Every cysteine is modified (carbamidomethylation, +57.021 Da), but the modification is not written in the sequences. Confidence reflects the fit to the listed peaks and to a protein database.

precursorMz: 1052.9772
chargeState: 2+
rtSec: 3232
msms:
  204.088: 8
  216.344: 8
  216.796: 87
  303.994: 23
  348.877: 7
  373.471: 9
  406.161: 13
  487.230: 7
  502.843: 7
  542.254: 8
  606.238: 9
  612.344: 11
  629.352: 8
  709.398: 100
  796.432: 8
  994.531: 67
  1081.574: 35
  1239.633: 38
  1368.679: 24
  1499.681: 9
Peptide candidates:
* EAFEEMEGTSPTSPPPSGVR: good
Modifications: none; Chemical formula: C89H137N23O34S; Theoretical neutral mass: 2103.9419 Da; Bonds covered: 8 of 19; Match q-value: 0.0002; Protein: Tensin-1 (TNS1, Q9GLM4); Position in protein: 1108-1127; Neutral mass: 2103.940 Da; Stretches of unproven order: E1-E5, G8-T9, P11-T12, P15-R20
Matched peaks: 612.344 is y6; 709.398 is y7; 796.432 is y8; 994.531 is y10; 1081.574 is y11; 1239.633 is y13; 1368.679 is y14; 606.238 is b5; 406.161 is int FEE

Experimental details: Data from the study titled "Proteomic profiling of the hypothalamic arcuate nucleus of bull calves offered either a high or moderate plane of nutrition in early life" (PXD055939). Taxonomy: Bos taurus. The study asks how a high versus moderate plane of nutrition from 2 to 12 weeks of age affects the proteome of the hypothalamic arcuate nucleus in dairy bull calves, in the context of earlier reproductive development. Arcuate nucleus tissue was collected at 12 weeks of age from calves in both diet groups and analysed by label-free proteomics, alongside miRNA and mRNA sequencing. Recorded for this sample: material: hypothalamic arcuate nucleus. The proteins underwent trypsin digestion. Acquisition details: instrument Q Exactive HF, fragmentation HCD.